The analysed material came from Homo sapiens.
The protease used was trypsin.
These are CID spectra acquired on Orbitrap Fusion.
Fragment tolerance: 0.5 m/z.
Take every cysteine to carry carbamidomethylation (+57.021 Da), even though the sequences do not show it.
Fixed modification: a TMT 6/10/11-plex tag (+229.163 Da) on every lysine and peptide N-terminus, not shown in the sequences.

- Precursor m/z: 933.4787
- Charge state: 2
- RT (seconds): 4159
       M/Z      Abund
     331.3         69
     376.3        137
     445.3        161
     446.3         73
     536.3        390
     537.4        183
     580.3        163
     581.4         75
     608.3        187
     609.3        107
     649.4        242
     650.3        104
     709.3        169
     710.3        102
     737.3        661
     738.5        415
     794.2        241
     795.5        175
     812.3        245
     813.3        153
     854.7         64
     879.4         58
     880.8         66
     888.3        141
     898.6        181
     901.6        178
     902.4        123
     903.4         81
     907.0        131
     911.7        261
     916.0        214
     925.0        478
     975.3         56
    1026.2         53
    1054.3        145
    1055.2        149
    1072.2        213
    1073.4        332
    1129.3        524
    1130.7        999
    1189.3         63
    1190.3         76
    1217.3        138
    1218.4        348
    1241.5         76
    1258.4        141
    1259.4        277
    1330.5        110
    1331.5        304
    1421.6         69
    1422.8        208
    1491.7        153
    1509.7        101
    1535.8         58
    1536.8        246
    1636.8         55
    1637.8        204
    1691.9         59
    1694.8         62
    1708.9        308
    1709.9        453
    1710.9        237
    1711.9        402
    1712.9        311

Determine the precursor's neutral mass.
Multiplying (m/z − 1.00728) by 2 gives a neutral mass of 1864.943 Da.

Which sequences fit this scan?
TNYEGPYYICK, probability 99%

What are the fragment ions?
y_1 at 376.3 | y_2 at 536.3 | y_3 at 649.4 | y_4 at 812.3 | y_5 at 975.3 | y_7 at 1129.3 | y_8 at 1258.4 | y_9 at 1421.6 | y_10 at 1535.8 | b_1 at 331.3 | b_2 at 445.3 | b_3 at 608.3 | b_4 at 737.3 | b_5 at 794.2 | b_7 at 1054.3 | b_8 at 1217.3 | b_9 at 1330.5 | y_8-NH3 at 1241.5 | a_3 at 580.3 | a_4 at 709.3 | y_2 13C at 537.4 | y_3 13C at 650.3 | y_4 13C at 813.3

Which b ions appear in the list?
b1, b2, b3, b4, b5, b7, b8 and b9.

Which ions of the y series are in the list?
y1, y2, y3, y4, y5, y7, y8, y9 and y10.